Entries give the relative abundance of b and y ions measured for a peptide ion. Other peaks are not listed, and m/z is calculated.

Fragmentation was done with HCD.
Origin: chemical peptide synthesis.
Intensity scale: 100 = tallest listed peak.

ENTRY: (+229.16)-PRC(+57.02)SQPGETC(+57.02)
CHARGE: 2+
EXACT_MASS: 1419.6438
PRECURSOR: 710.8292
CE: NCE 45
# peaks
179.048 (100) y1
429.726 (33) b5^2+
280.096 (29) y2
730.387 (29) b4
858.445 (25) b5
506.763 (21) b7^2+
571.285 (16) b8^2+
563.213 (14) y5
478.253 (11) b6^2+
//

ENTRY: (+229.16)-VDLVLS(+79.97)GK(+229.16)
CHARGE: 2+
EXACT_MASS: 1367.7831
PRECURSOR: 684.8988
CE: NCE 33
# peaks
444.266 (100) b2
376.276 (73) y1
557.350 (62) b3
433.297 (57) y2
329.239 (39) b1
769.502 (20) b5
//

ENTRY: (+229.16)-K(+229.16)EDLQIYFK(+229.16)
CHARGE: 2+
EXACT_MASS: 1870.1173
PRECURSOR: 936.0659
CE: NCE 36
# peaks
831.498 (100) b3
1072.640 (66) b5
376.276 (59) y1
686.407 (54) y3
1040.634 (49) y6
1185.724 (49) b6
523.344 (46) y2
1348.788 (35) b7
536.824 (31) b5^2+
587.428 (31) b1
927.550 (29) y5
944.582 (22) b4
799.492 (21) y4
593.366 (19) b6^2+
1284.704 (18) y8
1495.856 (18) b8
716.471 (16) b2
674.897 (14) b7^2+
1155.661 (13) y7
748.432 (6) b8^2+
//

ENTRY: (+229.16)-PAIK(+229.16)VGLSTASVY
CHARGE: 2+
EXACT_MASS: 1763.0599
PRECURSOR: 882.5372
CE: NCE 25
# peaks
742.466 (100) b11^2+
792.000 (85) b12^2+
698.950 (54) b10^2+
663.431 (21) b9^2+
569.392 (14) b7^2+
612.908 (12) b8^2+
511.344 (7) b3
398.260 (5) b2
868.602 (5) b4
512.850 (4) b6^2+
967.670 (4) b5
281.150 (2) y2
1024.692 (2) b6
1137.776 (2) b7
1253.730 (2) y10
182.081 (1) y1
896.472 (1) y9
1224.808 (1) b8
//

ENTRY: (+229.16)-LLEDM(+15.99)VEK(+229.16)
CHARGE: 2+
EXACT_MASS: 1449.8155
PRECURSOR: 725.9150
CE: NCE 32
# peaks
700.408 (100) b4
343.254 (88) b1
376.276 (51) y1
456.338 (49) b2
585.381 (41) b3
505.318 (32) y2
604.387 (21) y3
751.422 (21) y4
1108.576 (15) y7
995.492 (11) y6
866.449 (10) y5
1075.554 (9) b7
847.443 (8) b5
946.512 (7) b6
//

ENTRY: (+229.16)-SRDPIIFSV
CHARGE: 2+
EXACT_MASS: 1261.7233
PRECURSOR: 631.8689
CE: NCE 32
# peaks
529.813 (100) b7^2+
456.279 (86) b6^2+
573.329 (75) b8^2+
205.118 (46) y2
588.330 (42) b3
399.737 (35) b5^2+
911.551 (21) b6
352.187 (16) y3
675.408 (14) y6
798.467 (11) b5
1058.620 (9) b7
118.086 (6) y1
473.303 (4) b2
465.271 (3) y4
343.195 (2) b4^2+
1145.652 (2) b8
317.202 (1) b1
//

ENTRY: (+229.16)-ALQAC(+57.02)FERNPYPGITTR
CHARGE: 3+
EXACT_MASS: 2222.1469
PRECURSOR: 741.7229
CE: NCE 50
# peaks
542.350 (100) b3
301.207 (90) b1
175.119 (81) y1
414.291 (70) b2
613.387 (47) b4
644.373 (39) y6
773.418 (33) b5
904.489 (22) y8
660.340 (17) b9^2+
276.167 (14) y2
603.319 (14) b8^2+
547.320 (12) y5
1049.529 (11) b7
377.214 (10) y3
920.486 (10) b6
1018.532 (6) y9
790.398 (5) b11^2+
807.436 (5) y7
490.298 (3) y4
708.866 (3) b10^2+
974.501 (3) b15^2+
//

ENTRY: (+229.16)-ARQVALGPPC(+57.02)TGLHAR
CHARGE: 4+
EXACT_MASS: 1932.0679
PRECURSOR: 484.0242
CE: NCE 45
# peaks
463.293 (100) b7^2+
378.240 (34) b5^2+
434.782 (21) b6^2+
175.119 (17) y1
342.721 (10) b4^2+
553.320 (9) y5
654.368 (9) y6
246.156 (8) y2
383.215 (8) y3
755.473 (8) b5
293.187 (7) b3^2+
192.111 (5) y3^2+
911.452 (5) y8
925.578 (5) b7
229.158 (4) b2^2+
511.819 (4) b8^2+
814.399 (4) y7
457.308 (3) b2
496.299 (3) y4
684.435 (3) b4
301.207 (1) b1
868.557 (1) b6
//

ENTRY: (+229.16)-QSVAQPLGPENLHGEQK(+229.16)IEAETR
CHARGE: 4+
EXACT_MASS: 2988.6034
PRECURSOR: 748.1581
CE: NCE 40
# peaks
743.425 (100) b5
615.366 (85) b4
544.329 (78) b3
445.261 (40) b2
763.910 (38) y11^2+
276.167 (36) y2
695.380 (33) y10^2+
358.229 (19) b1
1019.032 (19) y16^2+
175.119 (17) y1
476.246 (14) y4
1389.754 (14) y10
605.289 (10) y5
990.521 (10) y15^2+
820.452 (9) y12^2+
877.473 (9) y13^2+
718.373 (7) y6
1526.812 (7) y11
602.348 (6) y8^2+
953.562 (6) b7
666.870 (5) y9^2+
1075.574 (5) y17^2+
1124.100 (5) y18^2+
509.609 (4) y11^3+
1203.689 (4) y8
405.209 (3) y3
679.690 (3) y16^3+
840.478 (3) b6
941.995 (3) y14^2+
538.319 (2) y7^2+
862.474 (2) b20^3+
1332.732 (2) y9
585.318 (1) y13^3+
660.683 (1) y15^3+
792.422 (1) y19^3+
//

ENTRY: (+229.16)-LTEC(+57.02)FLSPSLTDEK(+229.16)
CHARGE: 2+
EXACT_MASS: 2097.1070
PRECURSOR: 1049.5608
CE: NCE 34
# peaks
505.318 (100) y2
1018.562 (77) y7
343.254 (51) b1
376.276 (51) y1
1080.560 (50) b7
993.528 (49) b6
1105.594 (41) y8
880.444 (40) b5
573.345 (39) b3
733.375 (35) b4
444.302 (27) b2
721.393 (22) y4
620.345 (18) y3
1218.678 (12) y9
834.477 (8) y5
921.509 (6) y6
1365.746 (6) y10
1593.803 (6) b12
1525.777 (4) y11
1264.645 (3) b9
1377.729 (3) b10
1755.867 (2) y13
1478.776 (1) b11
1654.820 (1) y12
//

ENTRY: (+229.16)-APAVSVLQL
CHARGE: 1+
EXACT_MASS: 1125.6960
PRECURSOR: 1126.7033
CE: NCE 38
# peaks
301.207 (100) b1
655.398 (77) b5
469.297 (62) b3
568.366 (52) b4
754.466 (29) b6
398.260 (14) b2
867.550 (13) b7
260.160 (3) y2
995.609 (3) b8
373.245 (1) y3
826.503 (1) y8
//